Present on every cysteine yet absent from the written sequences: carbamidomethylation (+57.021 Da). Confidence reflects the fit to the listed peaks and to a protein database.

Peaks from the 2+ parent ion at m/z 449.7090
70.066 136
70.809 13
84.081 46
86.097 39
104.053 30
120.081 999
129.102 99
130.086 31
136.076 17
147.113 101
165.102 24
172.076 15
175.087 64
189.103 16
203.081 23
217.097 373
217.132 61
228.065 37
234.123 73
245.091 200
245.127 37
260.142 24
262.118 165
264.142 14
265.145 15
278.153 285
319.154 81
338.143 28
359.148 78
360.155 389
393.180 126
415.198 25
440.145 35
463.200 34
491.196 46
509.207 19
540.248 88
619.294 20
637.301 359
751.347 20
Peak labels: 70.066 P immonium; 84.081 K-NH3 immonium; 104.053 M immonium; 120.081 F immonium; 129.102 y1-H2O; 130.086 y1-NH3; 147.113 y1; 217.132 internal-PF-CO; 234.123 a2; 245.091 b2-NH3; 245.127 internal-PF; 260.142 y2-H2O; 262.118 b2; 278.153 y2; 319.154 y5++; 360.155 internal-PFD; 393.180 y3; 491.196 internal-PFDM; 540.248 y4; 619.294 y5-H2O; 637.301 y5; 751.347 y6
First choice: FNPFDMK (0.99)
Theoretical neutral mass: 897.4055 Da | Precursor error: -2.3 ppm | Intensity explained: 80% | Bond coverage: 6 of 6 | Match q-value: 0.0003 | From protein: Putative outer membrane protein (PBR_2909, D8DT46) | Neutral mass: 897.403 Da

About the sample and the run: Material from Segatella baroniae B14 was analysed. The sample: strain: B14; material: cells; medium: M2-B. Cleavage enzyme: trypsin. Instrument: Q Exactive HF (fragmentation by HCD).